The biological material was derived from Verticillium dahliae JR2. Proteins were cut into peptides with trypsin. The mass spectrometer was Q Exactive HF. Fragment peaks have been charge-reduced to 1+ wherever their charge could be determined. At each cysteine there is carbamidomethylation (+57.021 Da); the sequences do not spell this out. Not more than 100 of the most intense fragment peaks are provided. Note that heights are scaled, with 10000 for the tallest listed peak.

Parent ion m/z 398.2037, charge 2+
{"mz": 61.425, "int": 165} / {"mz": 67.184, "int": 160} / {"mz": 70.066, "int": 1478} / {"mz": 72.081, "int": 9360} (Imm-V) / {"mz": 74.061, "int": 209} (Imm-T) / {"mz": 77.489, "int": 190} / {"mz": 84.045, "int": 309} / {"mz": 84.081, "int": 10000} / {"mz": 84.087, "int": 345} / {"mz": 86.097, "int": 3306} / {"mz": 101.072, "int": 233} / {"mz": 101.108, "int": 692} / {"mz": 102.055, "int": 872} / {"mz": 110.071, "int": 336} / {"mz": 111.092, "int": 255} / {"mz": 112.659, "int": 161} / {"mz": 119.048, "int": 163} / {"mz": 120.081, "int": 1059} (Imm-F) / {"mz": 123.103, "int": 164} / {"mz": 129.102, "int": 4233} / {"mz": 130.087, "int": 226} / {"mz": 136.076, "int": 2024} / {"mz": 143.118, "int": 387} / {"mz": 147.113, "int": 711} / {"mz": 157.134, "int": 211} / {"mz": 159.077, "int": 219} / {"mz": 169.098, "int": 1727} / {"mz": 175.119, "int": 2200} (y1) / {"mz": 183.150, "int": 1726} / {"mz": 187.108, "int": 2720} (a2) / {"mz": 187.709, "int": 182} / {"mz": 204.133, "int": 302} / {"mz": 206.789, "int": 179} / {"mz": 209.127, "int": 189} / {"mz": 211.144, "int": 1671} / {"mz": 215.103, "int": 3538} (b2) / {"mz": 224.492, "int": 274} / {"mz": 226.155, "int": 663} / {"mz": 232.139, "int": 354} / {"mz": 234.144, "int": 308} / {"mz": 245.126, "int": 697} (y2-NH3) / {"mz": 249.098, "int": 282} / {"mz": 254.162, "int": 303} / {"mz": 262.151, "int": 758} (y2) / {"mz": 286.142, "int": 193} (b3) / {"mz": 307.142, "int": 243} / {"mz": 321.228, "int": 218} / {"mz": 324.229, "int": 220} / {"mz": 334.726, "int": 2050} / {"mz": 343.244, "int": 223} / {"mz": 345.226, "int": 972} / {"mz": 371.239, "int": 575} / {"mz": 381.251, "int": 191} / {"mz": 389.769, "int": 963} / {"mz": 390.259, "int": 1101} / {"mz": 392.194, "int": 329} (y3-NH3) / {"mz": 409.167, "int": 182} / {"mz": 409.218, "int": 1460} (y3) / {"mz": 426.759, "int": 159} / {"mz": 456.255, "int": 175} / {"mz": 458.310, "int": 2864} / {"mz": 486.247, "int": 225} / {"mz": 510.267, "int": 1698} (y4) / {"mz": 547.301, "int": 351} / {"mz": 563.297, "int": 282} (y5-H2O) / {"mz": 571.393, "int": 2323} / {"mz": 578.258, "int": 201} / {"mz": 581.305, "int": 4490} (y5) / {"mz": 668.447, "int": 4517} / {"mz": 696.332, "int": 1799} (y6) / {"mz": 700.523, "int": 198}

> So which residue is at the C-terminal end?
The residue is arginine (R).

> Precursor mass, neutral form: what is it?
794.393 Da, found by subtracting 1.00728 from the m/z and multiplying the difference by 2.

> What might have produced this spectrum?
VDATFSR (99%)